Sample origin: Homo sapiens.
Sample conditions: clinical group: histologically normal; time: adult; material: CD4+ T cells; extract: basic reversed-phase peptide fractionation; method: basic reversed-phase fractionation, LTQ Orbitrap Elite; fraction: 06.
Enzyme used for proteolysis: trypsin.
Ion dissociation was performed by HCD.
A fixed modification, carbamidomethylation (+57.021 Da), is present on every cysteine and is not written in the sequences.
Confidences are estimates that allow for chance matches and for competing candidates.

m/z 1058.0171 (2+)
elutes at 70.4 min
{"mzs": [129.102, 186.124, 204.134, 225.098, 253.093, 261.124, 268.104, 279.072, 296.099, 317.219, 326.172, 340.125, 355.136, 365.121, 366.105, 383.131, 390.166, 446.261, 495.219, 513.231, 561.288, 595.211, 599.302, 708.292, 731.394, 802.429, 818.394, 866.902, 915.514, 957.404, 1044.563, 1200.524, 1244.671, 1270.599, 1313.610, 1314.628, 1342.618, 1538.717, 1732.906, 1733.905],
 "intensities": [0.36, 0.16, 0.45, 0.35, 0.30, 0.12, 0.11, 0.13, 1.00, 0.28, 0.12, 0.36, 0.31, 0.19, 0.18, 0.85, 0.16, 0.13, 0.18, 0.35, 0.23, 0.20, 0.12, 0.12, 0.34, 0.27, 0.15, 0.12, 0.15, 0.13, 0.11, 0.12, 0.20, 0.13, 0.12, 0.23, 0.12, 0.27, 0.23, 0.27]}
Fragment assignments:
204.13	y2
317.22	y3
446.26	y4
561.29	y5
731.39	y7
802.43	y8
915.51	y9
1044.56	y10
1244.67	y12
1732.91	y16
296.10	b2
383.13	b3
595.21	b5
708.29	b6
1200.52	b10
1313.61	b11
129.10	y1-18
186.12	y2-18
365.12	b3-18
268.10	a2
355.14	a3
225.10	int(HS)
326.17	int(PDL)
1733.91	y16 isotope
Likeliest peptide: [+43.0058]-DHSPDLYSLELAGLDEIGK (99%)
PTMs: carbamylation on the N-terminus; Precursor mass error: +1.4 ppm; Intensity explained: 69%; Bond coverage: 13 of 18; Source protein: Renin receptor (ATP6AP2, O75787); Position in protein: 206-224; Protein's organism: Homo sapiens; Order taken from the database: D1-H2, P4-D5, S8-L9, G13-L14, G18-K19